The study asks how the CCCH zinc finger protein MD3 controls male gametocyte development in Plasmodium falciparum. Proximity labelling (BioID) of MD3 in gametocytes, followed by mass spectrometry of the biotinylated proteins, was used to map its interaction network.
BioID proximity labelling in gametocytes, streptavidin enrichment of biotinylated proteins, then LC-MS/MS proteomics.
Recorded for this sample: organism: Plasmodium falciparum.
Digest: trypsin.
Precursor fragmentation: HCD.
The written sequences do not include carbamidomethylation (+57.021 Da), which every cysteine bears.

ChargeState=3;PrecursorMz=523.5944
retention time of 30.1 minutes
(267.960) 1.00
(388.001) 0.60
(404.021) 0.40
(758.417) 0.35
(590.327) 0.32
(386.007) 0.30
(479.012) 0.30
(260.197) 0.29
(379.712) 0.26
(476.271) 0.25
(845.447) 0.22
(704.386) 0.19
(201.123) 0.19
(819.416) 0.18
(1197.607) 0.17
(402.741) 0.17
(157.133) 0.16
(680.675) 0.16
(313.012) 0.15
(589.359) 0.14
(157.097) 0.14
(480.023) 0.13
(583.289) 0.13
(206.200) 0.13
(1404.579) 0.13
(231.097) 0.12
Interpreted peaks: y2 (260.197), y4 (476.271), y5 (589.359), y6 (704.386), y7 (819.416)
Call: TKDELYDDISEIK
Probability correct: 0.90
Precursor mass error: -0.2 ppm | Intensity explained: 16% | Cleavages seen: 5 of 12 | Measured neutral mass: 1567.761 Da | Residues the ladder does not order: T1-Y6, S10-E11, I12-K13